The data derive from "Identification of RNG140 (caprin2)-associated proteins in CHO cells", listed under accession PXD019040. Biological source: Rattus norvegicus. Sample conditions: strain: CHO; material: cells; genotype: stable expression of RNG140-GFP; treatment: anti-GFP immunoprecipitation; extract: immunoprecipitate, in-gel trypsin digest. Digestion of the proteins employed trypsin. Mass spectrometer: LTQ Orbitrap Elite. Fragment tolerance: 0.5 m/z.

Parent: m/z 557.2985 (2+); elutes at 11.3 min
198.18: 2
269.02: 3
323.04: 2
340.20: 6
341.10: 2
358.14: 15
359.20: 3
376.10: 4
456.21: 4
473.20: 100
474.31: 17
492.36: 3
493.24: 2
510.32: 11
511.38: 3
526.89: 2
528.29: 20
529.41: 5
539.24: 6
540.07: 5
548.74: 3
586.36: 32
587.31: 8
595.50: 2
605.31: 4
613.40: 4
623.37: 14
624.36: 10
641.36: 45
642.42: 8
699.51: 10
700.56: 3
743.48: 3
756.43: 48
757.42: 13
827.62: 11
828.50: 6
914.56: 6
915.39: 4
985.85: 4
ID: GAASAGLLPNDK (high)
Monoisotopic mass: 1112.5826 Da
Precursor error: -0.1 ppm
Bonds covered: 7 of 11
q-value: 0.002
Protein: Caprin family member 2 (Caprin2, A0ABK0M449)
Protein positions: 569-580
Species: Rattus norvegicus
Order not fixed by the main ion series: G1-A3, N10-K12
Labelled peaks:
340.20  b5-18
358.14  b5
376.10  y3
456.21  y4-17
473.20  y4
474.31  y4 isotope
510.32  b7-18
511.38  b7-18 isotope
528.29  b7
529.41  b7 isotope
586.36  y5
587.31  y5 isotope
613.40  a8
623.37  b8-18
641.36  b8
642.42  b8 isotope
699.51  y6
700.56  y6 isotope
756.43  y7
757.42  y7 isotope
827.62  y8
828.50  y8 isotope
914.56  y9
915.39  y9 isotope